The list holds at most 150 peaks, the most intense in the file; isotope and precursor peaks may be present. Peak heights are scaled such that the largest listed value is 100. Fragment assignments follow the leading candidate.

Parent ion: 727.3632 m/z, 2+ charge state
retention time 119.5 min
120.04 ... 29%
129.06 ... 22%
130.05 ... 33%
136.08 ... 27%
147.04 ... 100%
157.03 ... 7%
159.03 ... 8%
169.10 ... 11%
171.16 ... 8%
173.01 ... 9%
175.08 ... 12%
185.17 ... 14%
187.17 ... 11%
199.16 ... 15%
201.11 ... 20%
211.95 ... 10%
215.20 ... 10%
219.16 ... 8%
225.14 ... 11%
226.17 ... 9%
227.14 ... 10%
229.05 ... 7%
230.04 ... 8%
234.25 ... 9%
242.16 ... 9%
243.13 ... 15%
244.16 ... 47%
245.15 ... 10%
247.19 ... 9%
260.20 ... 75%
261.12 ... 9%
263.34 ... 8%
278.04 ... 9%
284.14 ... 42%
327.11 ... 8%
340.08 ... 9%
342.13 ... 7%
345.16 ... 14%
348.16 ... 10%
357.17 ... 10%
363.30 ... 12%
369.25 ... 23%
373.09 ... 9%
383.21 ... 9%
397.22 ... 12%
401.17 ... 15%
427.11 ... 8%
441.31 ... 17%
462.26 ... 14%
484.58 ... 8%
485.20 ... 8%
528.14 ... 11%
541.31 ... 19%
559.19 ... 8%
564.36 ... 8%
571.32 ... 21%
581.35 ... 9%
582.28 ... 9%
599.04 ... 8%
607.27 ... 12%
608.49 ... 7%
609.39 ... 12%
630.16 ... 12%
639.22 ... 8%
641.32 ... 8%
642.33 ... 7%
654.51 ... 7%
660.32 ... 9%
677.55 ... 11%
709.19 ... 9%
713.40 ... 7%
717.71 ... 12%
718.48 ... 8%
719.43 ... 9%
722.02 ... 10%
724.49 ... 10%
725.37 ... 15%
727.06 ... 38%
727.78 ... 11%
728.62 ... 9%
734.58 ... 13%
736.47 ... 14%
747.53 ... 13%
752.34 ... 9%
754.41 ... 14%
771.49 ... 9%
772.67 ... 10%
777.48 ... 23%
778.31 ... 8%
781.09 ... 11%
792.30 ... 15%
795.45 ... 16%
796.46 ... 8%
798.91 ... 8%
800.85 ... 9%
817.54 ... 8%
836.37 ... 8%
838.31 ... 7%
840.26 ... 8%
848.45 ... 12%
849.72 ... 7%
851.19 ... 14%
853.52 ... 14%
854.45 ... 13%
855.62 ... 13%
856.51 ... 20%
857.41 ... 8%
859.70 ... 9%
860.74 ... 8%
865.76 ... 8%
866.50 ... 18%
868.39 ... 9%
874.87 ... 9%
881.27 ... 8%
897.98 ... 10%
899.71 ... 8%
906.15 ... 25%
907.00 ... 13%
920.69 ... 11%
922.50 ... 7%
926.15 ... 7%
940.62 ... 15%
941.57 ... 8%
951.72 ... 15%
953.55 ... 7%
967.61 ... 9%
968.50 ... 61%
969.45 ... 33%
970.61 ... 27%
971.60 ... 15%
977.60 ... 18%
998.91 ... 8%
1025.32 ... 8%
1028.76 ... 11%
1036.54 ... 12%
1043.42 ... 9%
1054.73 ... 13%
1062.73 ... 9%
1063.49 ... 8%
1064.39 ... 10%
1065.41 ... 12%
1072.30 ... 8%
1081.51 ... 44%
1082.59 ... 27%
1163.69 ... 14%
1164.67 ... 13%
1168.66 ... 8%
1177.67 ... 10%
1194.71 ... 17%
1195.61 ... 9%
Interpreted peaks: y1-NH3 at 130.05, y1 at 147.04, y2 at 260.20, b4 at 441.31, b7 at 754.41, b8-NH3 at 836.37, b8 at 853.52, b9 at 968.50, b9 isotope at 969.45, b10 at 1081.51, b10 isotope at 1082.59, b11 at 1194.71, b11 isotope at 1195.61
Proposed sequence: NPNDPDTVDIILQ
Confidence in the match: near certain, 99%
PTMs: none
Elemental formula: C62H100N16O24
Protein: Hornerin (HRNR, Q86YZ3)
Protein's organism: Homo sapiens
Specificity: one end was not made by the enzyme
Residues the ladder does not order: N1-D4, P5-T7

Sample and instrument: Organism of origin: Homo sapiens. Neuron-derived exosomes were immunocaptured with an L1CAM antibody from the plasma of Parkinson disease patients to set up a rapid characterization workflow. Label-free LC-MS/MS was used to check the reproducibility of the enrichment (replicate enrichments) and to profile the exosome proteins of individual Parkinson disease patients. The sample: material: neuron-derived exosomes from blood plasma; clinical group: Parkinson disease; extract: L1CAM immunocapture, S-trap tryptic digest. The digestion used trypsin. The spectra come from Orbitrap Fusion, and fragmentation was by HCD. MS2 resolution: low (0.5 m/z tolerance).